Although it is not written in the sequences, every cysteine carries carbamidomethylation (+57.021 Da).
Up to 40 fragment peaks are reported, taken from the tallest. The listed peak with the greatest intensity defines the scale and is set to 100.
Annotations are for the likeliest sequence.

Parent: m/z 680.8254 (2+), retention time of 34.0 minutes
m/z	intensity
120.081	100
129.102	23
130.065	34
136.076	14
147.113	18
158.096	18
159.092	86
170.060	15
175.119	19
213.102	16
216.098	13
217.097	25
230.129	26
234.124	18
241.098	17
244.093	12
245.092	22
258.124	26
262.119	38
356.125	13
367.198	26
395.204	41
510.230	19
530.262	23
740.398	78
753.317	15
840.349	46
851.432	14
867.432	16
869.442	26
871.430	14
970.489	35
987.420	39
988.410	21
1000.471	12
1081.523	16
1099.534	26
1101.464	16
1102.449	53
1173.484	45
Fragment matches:
147.113: y_1 +K
367.198: y_3 +GY
530.262: y_4 +Y
740.398: y_6 +PL
869.442: y_7 +E
970.489: y_8 +T
1099.534: y_9 +E
262.119: b_2 +FN
129.102: y_1-H2O
851.432: y_7-H2O
1081.523: y_9-H2O
245.092: b_2-NH3
234.124: a_2
216.098: internal-NE-CO
244.093: internal-NE
120.081: immonium F
136.076: immonium Y
Best match: FNETEPLYGYK
Match confidence: 99%
Mods: none
Elemental formula: C64H89N13O20
Error: +1.1 ppm
Intensity explained: 44%
Bond coverage: 7 of 10
Protein: Queuine tRNA-ribosyltransferase (tgt, A0AAJ3RQA0)
Probably mixed in: WANFSNEDYGR (2+, m/z 679.79): y_1 175.119, b_2 258.124, y_3 395.204, y_4 510.230, y_6 753.317, y_7 840.349, y_8 987.420, y_9 1101.464

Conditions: Sample species: Prevotella intermedia ATCC 25611 = DSM 20706. Recorded for this sample: strain: ATCC 25611. Digestion protease: trypsin. Which instrument? Orbitrap Fusion Lumos.